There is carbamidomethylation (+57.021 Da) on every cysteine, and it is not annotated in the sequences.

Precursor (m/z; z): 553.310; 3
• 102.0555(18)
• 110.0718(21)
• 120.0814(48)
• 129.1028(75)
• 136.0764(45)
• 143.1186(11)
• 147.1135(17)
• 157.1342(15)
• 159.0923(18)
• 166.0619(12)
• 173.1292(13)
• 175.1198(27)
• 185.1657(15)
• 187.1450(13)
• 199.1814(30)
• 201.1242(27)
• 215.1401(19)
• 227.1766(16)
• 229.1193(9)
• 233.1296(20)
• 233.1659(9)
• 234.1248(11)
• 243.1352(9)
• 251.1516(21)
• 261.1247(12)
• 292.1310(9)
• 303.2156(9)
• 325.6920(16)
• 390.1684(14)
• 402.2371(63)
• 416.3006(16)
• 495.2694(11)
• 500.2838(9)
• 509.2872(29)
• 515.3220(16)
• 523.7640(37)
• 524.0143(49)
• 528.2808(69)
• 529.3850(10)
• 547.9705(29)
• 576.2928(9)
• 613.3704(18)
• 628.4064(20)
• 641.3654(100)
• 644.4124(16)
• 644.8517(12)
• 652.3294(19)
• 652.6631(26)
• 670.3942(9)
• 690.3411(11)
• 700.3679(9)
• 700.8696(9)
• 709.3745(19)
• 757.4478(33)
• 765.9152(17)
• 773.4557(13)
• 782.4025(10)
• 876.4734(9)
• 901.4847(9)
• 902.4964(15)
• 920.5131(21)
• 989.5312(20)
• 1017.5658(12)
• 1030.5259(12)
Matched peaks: 102.0555: imm E, 129.1028: y1-H2O+, 136.0764: imm Y, 147.1135: y1+, 390.1684: internal-PYE, 402.2371: y4+, 500.2838: y9-H2O++, 509.2872: y9++, 515.3220: y5+, 528.2808: b4+, 613.3704: a5+, 628.4064: y6+, 641.3654: b5+, 757.4478: y7+, 901.4847: b7+, 902.4964: y8-H2O+, 920.5131: y8+, 1017.5658: y9+, 1030.5259: b8+
Possible sequences:
- RIEEIPYEILPGTK | 99%
Modifications: none; Formula: C76H124N18O23; Monoisotopic mass: 1656.9087 Da; Share of listed intensity explained: 43%; Cleavages seen: 8 of 13

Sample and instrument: Sample details: organism: mouse cecal microbiota; treatment: 100% U-13C glucose labelling; medium: deoxygenated M9 medium with 0.3 g/L sodium thioglycolate; setting: anaerobic incubation. Proteins were proteolysed with trypsin. Instrument and fragmentation method: Orbitrap Fusion Lumos, HCD.